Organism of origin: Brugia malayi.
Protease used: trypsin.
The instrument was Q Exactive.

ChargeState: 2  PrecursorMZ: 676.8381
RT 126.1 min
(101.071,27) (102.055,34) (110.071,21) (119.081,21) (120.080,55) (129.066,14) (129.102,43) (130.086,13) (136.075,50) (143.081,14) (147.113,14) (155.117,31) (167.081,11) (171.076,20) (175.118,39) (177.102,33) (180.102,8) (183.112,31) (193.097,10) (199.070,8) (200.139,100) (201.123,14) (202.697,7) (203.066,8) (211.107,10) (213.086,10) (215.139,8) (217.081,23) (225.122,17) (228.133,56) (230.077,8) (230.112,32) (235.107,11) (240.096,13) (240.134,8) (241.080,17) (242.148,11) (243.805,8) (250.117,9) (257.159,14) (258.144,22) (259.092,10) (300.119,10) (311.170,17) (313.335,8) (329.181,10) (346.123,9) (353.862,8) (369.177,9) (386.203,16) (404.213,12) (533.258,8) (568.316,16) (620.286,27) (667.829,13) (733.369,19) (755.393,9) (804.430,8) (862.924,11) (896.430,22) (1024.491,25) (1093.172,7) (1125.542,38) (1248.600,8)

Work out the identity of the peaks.
147.113 = y(1) | 404.213 = y(3) | 533.258 = y(4) | 620.286 = y(5) | 733.369 = y(6) | 896.430 = y(7) | 1024.491 = y(8) | 1125.542 = y(9) | 228.133 = b(2) | 329.181 = b(3) | 129.102 = y(1)-H2O | 130.086 = y(1)-NH3 | 257.159 = y(2)-H2O | 258.144 = y(2)-NH3 | 386.203 = y(3)-H2O | 211.107 = b(2)-NH3 | 311.170 = b(3)-H2O | 200.139 = a(2) | 667.829 = prec-H2O²⁺ | 346.123 = int(SEE) | 101.071 = imm(Q) | 102.055 = imm(E) | 136.075 = imm(Y)

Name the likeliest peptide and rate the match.
NLTQYLSEEQK
Confidence in the match: 99%
Could also be: nothing close

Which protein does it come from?
Major antigen (Bma-lfi-1.2, A0A4E9EQ38), residues 344 to 354.

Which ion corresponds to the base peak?
The signal at m/z 200.139 corresponds to a(2), namely the first 2 residues (NL), charge 1+, minus CO.

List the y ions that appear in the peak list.
y1, y3, y4, y5, y6, y7, y8 and y9.

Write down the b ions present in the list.
b2 and b3.